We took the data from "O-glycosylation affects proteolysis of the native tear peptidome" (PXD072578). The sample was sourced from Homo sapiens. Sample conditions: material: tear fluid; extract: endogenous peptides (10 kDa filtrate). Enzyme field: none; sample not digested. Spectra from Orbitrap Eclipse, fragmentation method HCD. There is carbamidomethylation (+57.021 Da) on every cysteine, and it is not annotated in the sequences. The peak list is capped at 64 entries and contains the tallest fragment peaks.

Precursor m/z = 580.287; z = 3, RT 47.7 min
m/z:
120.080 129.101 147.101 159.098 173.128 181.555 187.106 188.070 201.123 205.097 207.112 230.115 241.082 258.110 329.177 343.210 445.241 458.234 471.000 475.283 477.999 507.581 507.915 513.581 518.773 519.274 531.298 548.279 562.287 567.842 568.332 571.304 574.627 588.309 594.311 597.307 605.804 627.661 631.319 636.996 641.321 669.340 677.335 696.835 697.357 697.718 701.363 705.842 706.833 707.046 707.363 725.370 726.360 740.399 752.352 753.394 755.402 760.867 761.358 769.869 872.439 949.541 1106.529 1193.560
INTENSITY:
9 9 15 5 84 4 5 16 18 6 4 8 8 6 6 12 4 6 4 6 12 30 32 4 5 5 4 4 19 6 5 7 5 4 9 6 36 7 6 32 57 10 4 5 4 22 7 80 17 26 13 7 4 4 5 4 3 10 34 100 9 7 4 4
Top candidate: SLQEASSFFQRDRPA [0.99]
Modifications: none
Share of listed intensity explained: 59%
Cleavages seen: 9 of 14
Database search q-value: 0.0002
Protein match: Proline-rich protein 4 (PRR4, Q16378)
Protein positions: 111-125
Taxon: Homo sapiens
Order not fixed by the main ion series: S1-L2, E4-A5, F9-R11, P14-A15
Fragment annotation:
120.080 Imm-F
173.128 a2
187.106 y2
201.123 b2
230.115 internal QE-28
258.110 internal QE
329.177 b3
343.210 y3
445.241 y7^2+
458.234 y4
513.581 y13^3+
518.773 y8^2+
519.274 y8^2+ 13C
562.287 y9^2+
597.307 y5-17
605.804 y10^2+
641.321 b11^2+
696.835 y12-18^2+
705.842 y12^2+
725.370 y6-17
760.867 y13-18^2+
761.358 y13-17^2+
769.869 y13^2+
872.439 y7-17
1106.529 y9-17
1193.560 y10-17